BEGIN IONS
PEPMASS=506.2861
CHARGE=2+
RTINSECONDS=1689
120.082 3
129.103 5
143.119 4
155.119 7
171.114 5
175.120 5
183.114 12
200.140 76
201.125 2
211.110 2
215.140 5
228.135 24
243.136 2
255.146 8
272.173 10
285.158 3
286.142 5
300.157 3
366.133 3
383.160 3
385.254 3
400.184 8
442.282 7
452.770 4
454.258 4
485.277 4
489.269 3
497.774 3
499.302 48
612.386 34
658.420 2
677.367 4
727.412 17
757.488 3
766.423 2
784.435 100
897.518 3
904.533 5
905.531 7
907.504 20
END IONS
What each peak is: 175.120 -> y1 +R; 272.173 -> y2 +P; 385.254 -> y3 +I; 442.282 -> y4 +G; 499.302 -> y5 +G; 612.386 -> y6 +I; 727.412 -> y7 +D; 784.435 -> y8 +G; 897.518 -> y9 +L; 228.135 -> b2 +NL; 285.158 -> b3 +G; 400.184 -> b4 +D; 255.146 -> y2-NH3; 766.423 -> y8-H2O; 211.110 -> b2-NH3; 383.160 -> b4-NH3; 200.140 -> a2; 497.774 -> precursor-NH3(2+); 143.119 -> int LG-CO; 171.114 -> int LG; 286.142 -> int LGD
Likeliest peptide: NLGDIGGIPR
Match confidence: near certain
Chemical formula: C43H74N14O14
Monoisotopic mass: 1010.5509 Da
Mass error: +6.7 ppm
Share of listed intensity explained: 79%
Bond coverage: 9 of 9
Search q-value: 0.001
Protein: Hydroxylamine reductase (hcp, A0A8S0W699)
Location: 440-449
Taxon: Acididesulfobacillus acetoxydans
Neutral mass: 1010.558 Da
Termini: one end was not made by the enzyme

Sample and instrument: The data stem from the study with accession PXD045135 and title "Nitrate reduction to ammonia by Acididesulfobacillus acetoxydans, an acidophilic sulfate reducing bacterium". The analysed material came from Acididesulfobacillus acetoxydans. Recorded for this sample: strain: DSM 29876; material: cells; medium: anoxic basal medium with glycerol and yeast extract; time: mid-exponential phase; treatment: nitrate as electron acceptor (20 mM nitrate). Protease used: trypsin. Acquisition: HCD on Orbitrap Exploris 480.